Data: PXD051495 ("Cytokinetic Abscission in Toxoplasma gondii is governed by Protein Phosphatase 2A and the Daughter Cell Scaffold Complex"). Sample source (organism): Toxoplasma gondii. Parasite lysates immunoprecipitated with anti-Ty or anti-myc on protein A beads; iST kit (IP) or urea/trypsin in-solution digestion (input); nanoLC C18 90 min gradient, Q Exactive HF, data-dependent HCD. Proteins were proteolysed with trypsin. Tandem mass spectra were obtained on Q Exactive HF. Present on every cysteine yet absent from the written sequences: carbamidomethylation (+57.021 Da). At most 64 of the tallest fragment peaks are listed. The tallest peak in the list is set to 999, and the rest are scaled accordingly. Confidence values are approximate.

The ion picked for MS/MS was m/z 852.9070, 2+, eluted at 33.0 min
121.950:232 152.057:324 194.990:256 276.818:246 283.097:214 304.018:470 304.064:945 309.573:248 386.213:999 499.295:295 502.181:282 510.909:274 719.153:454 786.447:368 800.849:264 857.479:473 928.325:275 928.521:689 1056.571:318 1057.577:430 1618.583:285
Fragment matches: y3 386.213 | y4 499.295 | y7 786.447 | y8 857.479 | y9 928.521 | y11 1056.571 | b5-18 502.181
ID: TDSTDEGAAATSVIPNR
Confidence: high, 90%
Bonds covered: 6 of 16
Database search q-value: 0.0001
Residues the ladder does not order: T1-E6, G7-A8, T11-V13, P15-R17